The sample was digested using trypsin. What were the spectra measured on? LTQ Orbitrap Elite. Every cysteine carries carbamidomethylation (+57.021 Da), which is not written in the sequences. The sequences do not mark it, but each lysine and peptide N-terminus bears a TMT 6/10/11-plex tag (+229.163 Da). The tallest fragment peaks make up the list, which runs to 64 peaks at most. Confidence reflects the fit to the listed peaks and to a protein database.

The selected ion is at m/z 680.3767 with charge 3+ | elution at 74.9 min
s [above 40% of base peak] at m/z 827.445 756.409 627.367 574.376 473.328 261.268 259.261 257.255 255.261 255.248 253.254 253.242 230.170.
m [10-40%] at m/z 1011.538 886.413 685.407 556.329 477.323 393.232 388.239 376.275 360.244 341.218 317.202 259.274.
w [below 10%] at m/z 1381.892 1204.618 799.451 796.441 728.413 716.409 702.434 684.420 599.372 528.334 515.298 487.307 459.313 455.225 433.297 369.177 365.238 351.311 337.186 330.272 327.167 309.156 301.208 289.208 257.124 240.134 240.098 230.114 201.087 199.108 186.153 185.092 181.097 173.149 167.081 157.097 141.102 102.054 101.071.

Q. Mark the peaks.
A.
ion	m/z
y1 +K	376.275
y2 +T	477.323
y3 +P	574.376
y4 +Q	702.434
b1 +S	317.202
b2 +A	388.239
b4 +PA	556.329
b5 +A	627.367
b6 +E	756.409
b7 +A	827.445
b9 +PS	1011.538
y2-H2O	459.313
y4-H2O	684.420
y4-NH3	685.407
a1	289.208
a2	360.244
a4	528.334
a5	599.372
a6	728.413
a7	799.451
int. APA	240.134
int. PTQ-H2O	309.156
int. PTQ	327.167
int. PAAE	369.177
int. PTQQ	455.225
immonium Q	101.071
immonium E	102.054
intact tag	230.170

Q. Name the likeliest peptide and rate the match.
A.
#1 SAPAAEAPSPTQQPTK, secure, 99%

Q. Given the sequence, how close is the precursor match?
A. m/z calculated: 680.3773. Resulting error: -0.9 ppm.

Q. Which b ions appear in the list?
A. b1, b2, b4, b5, b6, b7 and b9.

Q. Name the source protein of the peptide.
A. Dihydrolipoyllysine-residue succinyltransferase component of 2-oxoglutarate dehydrogenase complex, mitochondrial (MGAL_10B054022, A0A8B6D685), residues 169 to 184.

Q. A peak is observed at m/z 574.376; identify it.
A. Assignment for m/z 574.376: y3, i.e. the last 3 residues (PTK), charge 1+.